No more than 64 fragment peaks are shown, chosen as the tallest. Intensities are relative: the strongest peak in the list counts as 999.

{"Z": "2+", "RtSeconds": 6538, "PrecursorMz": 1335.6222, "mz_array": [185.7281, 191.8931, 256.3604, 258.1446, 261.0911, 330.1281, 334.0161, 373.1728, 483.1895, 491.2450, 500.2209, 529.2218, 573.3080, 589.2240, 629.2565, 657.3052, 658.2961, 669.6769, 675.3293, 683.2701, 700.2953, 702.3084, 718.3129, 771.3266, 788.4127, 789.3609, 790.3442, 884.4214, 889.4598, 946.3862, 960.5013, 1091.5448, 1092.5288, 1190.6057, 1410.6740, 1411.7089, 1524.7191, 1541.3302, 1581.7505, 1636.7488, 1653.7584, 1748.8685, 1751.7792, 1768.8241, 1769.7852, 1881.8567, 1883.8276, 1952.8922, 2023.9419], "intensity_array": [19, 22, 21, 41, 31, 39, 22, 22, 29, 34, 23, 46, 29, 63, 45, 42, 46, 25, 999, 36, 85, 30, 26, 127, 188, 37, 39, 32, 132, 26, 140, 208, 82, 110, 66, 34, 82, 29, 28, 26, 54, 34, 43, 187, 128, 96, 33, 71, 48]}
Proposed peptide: SIGMEEAAIDENGYVMATLPSNTEK
Confidence: 99%
Elemental formula: C112H180N28O43S2
Theoretical neutral mass: 2669.2200 Da
Matched intensity: 78%
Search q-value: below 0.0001
Taxon: Bacillus atrophaeus
Neutral mass: 2669.230 Da
Order not shown by the fragments: S1-G3, M4-E6, G13-Y14, P20-S21, N22-K25
Peaks accounted for:
675.33: y6+
1091.54: y10+
788.41: y7+
1768.82: y16+
960.50: y9+
889.46: y8+
771.33: b8-H2O+
1190.61: y11+
1881.86: y17+
700.30: b7-H2O+
1524.72: y14+
1952.89: y18+
1410.67: y13+
1653.76: y15+
2023.94: y19+
658.30: y6-NH3+
529.22: internal-PSNTE
629.26: b6-H2O+
1751.78: y16-NH3+
258.14: b3+
330.13: internal-EEA
491.25: y4+
884.42: b9-H2O+
261.09: internal-ME
1636.75: y15-NH3+
718.31: b7+
500.22: b5-H2O+

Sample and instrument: Material from Bacillus atrophaeus ATCC 9372 was analysed. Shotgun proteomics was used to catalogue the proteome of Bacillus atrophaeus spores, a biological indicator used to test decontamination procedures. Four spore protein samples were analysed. Protein cleavage by trypsin. For these measurements the instrument was Q Exactive HF.